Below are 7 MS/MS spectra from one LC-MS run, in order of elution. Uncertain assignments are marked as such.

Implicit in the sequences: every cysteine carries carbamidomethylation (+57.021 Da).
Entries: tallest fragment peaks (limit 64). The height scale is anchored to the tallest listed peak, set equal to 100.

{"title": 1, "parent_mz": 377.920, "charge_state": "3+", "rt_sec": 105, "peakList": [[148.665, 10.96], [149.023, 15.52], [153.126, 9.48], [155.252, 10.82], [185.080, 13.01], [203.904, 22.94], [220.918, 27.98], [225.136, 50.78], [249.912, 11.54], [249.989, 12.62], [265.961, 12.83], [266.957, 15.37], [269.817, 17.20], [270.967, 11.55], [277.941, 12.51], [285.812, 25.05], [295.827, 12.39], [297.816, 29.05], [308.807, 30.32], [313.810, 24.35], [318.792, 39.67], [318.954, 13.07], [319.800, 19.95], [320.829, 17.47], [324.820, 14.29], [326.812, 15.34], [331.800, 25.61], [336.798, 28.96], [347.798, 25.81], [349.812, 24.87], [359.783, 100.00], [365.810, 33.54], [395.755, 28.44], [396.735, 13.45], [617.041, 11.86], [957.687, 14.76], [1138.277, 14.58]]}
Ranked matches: unknown
Observed mass: 1130.738 Da

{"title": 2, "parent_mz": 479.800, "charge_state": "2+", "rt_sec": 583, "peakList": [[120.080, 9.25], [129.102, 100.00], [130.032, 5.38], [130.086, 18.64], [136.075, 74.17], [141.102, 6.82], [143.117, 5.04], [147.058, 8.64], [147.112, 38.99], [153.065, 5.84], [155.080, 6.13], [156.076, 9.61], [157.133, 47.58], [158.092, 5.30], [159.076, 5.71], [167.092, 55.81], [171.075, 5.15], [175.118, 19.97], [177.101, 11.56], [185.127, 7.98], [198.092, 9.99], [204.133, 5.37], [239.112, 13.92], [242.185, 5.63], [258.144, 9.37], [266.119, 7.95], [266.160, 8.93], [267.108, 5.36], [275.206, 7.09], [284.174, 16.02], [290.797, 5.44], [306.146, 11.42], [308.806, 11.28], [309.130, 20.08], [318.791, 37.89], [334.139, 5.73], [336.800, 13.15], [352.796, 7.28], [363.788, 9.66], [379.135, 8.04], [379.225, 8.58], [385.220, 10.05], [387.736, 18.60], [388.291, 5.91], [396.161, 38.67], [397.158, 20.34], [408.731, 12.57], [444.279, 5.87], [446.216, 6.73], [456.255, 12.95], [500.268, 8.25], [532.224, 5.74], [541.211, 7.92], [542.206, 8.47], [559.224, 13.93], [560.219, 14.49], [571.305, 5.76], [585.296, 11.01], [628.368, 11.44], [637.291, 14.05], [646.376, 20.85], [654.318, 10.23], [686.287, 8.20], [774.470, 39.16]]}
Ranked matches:
1. AIKEEIKK (prob. 0.85)
Chemical formula: C43H79N11O13
Explained intensity: 35%
Bonds covered: 6 of 7
Observed mass: 957.585 Da
Labelled peaks:
| m/z | ion |
|---|---|
| 129.102 | y1-H2O+ |
| 157.133 | a2+ |
| 774.470 | y6+ |
| 147.112 | y1+ |
| 646.376 | y5+ |
| 130.086 | y1-NH3+ |
| 387.736 | y6++ |
| 628.368 | y5-H2O+ |
| 379.225 | y6-NH3++ |
| 500.268 | int(IKEE) |
| 185.127 | b2+ |
| 275.206 | y2+ |
| 388.291 | y3+ |
| 444.279 | y7++ |
| 571.305 | b5+ |

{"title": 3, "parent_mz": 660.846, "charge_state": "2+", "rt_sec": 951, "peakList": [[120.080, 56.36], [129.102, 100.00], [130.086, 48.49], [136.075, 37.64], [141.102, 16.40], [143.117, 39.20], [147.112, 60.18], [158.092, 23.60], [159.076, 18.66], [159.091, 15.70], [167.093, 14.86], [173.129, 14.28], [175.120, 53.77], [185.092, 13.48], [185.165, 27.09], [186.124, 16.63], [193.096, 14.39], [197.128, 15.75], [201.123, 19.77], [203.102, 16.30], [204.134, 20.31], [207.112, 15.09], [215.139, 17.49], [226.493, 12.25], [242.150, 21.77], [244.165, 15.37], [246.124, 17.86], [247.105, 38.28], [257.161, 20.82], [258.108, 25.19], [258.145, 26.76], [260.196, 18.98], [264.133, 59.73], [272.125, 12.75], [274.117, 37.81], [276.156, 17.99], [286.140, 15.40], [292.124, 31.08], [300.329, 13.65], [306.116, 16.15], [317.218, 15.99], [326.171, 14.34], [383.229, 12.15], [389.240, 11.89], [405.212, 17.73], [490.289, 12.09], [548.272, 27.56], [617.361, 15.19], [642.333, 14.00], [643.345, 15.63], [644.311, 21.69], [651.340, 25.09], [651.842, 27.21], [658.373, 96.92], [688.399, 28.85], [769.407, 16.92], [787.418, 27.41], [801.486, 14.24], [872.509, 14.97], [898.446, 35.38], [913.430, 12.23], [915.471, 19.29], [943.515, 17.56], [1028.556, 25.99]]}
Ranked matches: unknown
Observed mass: 1319.677 Da

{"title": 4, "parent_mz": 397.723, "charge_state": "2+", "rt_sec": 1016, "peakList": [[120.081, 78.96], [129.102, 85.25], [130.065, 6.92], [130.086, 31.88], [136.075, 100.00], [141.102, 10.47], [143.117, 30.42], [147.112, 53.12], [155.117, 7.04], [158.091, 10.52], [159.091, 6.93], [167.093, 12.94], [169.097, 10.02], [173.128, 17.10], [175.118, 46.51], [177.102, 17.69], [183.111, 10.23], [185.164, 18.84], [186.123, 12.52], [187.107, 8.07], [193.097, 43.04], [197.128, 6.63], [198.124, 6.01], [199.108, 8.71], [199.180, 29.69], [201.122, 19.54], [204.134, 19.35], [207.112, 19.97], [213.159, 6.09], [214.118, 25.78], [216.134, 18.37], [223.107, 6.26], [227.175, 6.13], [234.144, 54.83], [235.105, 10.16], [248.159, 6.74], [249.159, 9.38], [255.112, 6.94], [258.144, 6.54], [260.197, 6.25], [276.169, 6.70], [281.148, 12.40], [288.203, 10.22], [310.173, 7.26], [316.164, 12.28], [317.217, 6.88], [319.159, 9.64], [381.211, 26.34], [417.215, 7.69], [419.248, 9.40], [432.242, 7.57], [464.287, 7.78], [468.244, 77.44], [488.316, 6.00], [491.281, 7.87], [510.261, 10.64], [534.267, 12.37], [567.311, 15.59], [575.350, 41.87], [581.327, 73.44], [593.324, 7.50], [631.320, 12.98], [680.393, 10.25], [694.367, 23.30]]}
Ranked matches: none found
Observed mass: 793.431 Da

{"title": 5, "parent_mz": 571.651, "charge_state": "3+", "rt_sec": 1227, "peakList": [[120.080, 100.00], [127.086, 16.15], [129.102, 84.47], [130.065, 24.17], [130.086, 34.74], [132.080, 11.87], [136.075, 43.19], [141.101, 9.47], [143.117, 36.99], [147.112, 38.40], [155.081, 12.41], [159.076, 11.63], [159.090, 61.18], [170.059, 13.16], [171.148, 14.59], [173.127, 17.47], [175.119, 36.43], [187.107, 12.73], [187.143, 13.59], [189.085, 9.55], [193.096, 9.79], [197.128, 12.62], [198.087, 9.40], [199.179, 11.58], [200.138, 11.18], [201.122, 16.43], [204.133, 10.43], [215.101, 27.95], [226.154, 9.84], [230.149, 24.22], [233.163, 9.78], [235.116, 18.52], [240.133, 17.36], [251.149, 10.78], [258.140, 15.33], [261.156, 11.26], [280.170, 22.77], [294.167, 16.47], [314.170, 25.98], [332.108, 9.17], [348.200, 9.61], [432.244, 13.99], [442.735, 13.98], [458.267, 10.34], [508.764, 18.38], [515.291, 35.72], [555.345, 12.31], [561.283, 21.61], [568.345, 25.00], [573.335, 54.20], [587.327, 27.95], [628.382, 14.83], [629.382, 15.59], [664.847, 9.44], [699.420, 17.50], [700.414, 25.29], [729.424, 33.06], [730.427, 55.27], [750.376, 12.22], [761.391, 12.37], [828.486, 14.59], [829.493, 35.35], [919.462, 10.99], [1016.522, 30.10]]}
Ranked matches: unassigned
Observed mass: 1711.931 Da

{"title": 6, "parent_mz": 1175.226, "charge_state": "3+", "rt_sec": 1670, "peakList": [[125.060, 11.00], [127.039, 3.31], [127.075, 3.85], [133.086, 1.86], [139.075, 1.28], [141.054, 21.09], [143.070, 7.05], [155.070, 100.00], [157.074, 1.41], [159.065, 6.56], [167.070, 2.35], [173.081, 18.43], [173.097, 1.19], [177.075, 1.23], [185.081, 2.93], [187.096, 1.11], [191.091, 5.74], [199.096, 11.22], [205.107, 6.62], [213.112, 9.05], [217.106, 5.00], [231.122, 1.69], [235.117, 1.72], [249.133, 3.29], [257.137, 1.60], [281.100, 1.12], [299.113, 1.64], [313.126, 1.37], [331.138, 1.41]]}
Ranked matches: unknown
Observed mass: 3522.656 Da

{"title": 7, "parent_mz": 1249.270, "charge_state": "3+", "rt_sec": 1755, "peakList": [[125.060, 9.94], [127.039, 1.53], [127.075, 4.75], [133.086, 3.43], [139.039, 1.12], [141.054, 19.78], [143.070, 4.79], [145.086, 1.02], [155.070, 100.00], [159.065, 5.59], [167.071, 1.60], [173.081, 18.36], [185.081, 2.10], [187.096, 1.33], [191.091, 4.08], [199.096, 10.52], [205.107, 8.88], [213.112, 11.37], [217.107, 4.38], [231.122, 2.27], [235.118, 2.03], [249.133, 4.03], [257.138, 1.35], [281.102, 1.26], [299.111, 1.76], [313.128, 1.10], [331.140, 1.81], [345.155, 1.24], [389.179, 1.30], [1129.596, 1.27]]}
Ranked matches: no peptide assigned
Observed mass: 3744.788 Da

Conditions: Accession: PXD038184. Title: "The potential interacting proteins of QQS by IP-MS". Sample: Arabidopsis thaliana. Sample conditions: material: anthers; time: flower stage 12-15; extract: immunoprecipitate. Protease for the digest: trypsin. Instrument: LTQ (fragmentation by HCD).